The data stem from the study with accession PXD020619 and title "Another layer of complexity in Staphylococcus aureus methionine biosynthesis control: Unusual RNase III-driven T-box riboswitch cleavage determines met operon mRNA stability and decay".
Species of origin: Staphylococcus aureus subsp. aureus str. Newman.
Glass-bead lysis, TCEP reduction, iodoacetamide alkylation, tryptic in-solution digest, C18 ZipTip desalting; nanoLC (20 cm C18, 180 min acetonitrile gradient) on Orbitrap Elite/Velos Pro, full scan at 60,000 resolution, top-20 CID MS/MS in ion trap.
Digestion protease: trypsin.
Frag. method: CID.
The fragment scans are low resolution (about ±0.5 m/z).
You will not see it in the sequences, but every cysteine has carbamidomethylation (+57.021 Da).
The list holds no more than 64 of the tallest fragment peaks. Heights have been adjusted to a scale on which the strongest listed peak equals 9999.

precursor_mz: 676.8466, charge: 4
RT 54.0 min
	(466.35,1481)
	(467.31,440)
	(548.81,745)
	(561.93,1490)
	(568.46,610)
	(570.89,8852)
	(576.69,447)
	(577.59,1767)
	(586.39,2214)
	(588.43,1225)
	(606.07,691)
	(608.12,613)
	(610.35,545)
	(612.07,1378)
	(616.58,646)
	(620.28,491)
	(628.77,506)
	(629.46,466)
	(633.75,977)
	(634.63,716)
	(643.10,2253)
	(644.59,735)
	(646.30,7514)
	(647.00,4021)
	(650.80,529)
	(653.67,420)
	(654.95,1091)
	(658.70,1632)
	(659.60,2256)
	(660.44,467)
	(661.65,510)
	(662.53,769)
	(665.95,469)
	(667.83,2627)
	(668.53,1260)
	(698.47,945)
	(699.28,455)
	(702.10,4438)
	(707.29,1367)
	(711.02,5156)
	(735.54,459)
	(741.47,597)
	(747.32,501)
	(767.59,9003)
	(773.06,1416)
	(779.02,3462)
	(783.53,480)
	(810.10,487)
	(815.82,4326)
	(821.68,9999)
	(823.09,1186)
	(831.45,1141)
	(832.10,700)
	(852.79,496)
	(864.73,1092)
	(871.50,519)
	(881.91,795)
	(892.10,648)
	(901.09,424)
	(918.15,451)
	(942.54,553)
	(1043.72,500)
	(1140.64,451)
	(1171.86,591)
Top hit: LEQGDKVTATQIEPAQHYTQPPPR - confident, 99%
Modified residues: none | Precursor mass error: -1.6 ppm | Intensity explained: 42% | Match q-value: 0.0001
Interpreted peaks: y4+ at 466.35, y4+ isotope at 467.31, b11++ at 586.39, y15+++ at 588.43, y16+++ at 612.07, b12-H2O++ at 633.75, b12++ at 643.10, b13-H2O++ or b19-H2O+++ at 698.47, b13++ at 707.29, y12++ at 711.02, y13++ at 767.59, y21+++ at 779.02, y22+++ at 821.68, y14++ at 831.45, y23+++ at 864.73, b8+ at 871.50, y15++ at 881.91, b9+ at 942.54, b10+ at 1043.72